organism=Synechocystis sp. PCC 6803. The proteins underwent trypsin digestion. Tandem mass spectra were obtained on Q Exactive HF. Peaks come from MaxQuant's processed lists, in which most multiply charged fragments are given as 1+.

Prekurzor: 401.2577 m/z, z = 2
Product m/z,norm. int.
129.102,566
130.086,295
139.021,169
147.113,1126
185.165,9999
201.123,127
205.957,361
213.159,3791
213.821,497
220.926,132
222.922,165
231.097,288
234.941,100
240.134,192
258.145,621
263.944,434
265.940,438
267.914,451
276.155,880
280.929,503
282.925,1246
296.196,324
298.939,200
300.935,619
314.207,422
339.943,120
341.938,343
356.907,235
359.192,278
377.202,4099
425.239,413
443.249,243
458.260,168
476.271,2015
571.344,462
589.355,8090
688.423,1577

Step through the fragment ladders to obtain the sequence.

Precursor (2+) at m/z 401.2577: neutral mass 800.501 Da.

y ions in order from the C-terminus, measured from water plus a proton (19.018):
y1 147.113: +128.095 = K
y2 276.155: +129.042 = E
y3 377.202: +101.047 = T
y4 476.271: +99.069 = V
y5 589.355: +113.084 = L/I
y6 688.423: +99.068 = V
How far from the last y ion to MH+? 113.09 = L/I

The matched sequence, LVIVTEK, has a theoretical mass of 800.501 Da. Telling L from I takes more than these masses.

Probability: 99%
Ion assignments:
m/z 129.102: y1-H2O
m/z 130.086: y1-NH3
m/z 147.113: y1
m/z 185.165: a2
m/z 201.123: int VT
m/z 213.159: b2
m/z 231.097: int TE
m/z 258.145: y2-H2O
m/z 276.155: y2
m/z 296.196: int IVT-H2O
m/z 314.207: int IVT
m/z 359.192: y3-H2O
m/z 377.202: y3
m/z 443.249: int IVTE
m/z 458.260: y4-H2O
m/z 476.271: y4
m/z 571.344: y5-H2O
m/z 589.355: y5
m/z 688.423: y6